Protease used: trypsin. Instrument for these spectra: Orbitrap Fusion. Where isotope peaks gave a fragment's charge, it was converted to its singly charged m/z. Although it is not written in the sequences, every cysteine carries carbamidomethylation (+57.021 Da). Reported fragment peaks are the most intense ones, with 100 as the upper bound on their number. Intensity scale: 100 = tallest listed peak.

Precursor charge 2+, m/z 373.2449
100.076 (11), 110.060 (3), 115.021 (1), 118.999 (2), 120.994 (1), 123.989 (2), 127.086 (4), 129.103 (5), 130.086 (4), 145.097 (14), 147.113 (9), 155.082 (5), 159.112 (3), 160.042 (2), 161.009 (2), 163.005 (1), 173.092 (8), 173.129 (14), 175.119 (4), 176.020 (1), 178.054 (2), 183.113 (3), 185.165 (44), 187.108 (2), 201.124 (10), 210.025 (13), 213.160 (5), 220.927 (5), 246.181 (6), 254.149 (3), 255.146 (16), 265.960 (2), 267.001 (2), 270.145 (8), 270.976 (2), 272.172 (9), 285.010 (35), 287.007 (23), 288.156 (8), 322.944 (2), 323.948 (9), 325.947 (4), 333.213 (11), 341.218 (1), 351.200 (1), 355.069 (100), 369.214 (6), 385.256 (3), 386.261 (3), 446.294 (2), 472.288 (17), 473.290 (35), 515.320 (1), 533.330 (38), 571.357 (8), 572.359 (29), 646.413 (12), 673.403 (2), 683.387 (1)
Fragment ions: 147.113 -> y1 +K, 246.181 -> y2 +V, 333.213 -> y3 +S, 446.294 -> y4 +L, 533.330 -> y5 +S, 646.413 -> y6 +I, 213.160 -> b2 +VI, 129.103 -> y1-H2O, 130.086 -> y1-NH3, 515.320 -> y5-H2O, 185.165 -> a2, 270.145 -> int SLS-H2O, 288.156 -> int SLS
Peptide: VISLSVK
Confidence: secure, 98%
Molecular formula: C34H64N8O10 | Calculated mass: 744.4745 Da | Error: +0.9 ppm | Intensity explained: 26% | Cleavages seen: 6 of 6 | Observed mass: 744.475 Da